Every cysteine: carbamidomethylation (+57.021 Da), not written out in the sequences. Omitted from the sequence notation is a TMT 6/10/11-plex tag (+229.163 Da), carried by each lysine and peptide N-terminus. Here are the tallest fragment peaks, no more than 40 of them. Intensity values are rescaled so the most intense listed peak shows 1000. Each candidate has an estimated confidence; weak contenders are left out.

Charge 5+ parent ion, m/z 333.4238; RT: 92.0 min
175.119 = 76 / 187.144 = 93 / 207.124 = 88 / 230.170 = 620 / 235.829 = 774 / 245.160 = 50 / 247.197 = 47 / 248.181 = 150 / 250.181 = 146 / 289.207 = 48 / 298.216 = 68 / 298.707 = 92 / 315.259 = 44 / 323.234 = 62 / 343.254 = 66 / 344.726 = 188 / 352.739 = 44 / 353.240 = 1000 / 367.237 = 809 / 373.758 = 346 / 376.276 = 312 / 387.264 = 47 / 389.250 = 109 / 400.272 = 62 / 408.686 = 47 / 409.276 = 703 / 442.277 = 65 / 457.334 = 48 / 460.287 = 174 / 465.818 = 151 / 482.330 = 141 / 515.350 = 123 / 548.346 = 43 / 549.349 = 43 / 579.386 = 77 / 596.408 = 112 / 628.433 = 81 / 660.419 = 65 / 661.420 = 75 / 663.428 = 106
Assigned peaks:
376.276  y1+
323.234  y3++
373.758  y4++
409.276  y5++
465.818  y6++
343.254  b1+
250.181  b2++
596.408  b3+
298.707  b3++
367.237  b4++
245.160  b4+++
515.350  y2-NH3+
628.433  y3-NH3+
400.272  y5-H2O++
482.330  b2-NH3+
579.386  b3-NH3+
315.259  a1+
442.277  ATLR internal
230.170  tag ion
Match: IRPHIATLRK (prob. 99%)
PTMs: only the fixed ones
Molecular formula: C70[13C]8H137N21[15N]2O16
Mass error: +0.2 ppm
Bond coverage: 8 of 9
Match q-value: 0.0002
Protein match: Pumilio homolog 1 (PUM1, Q14671)
Location: 1144-1153
Stretches of unproven order: L8-R9

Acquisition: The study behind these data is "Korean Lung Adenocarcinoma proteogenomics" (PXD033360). The sample derives from Homo sapiens. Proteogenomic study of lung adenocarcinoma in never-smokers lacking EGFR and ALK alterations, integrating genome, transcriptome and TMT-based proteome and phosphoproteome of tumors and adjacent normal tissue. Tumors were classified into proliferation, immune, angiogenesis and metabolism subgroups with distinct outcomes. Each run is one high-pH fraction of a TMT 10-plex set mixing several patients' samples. Sample conditions: material: lung tissue; clinical group: never-smoker lung adenocarcinoma without EGFR or ALK alteration; extract: tryptic peptides, high-pH reversed-phase fraction, global proteome; fraction: 24. Protease for the digest: trypsin. Fragmentation: HCD; instrument: Q Exactive.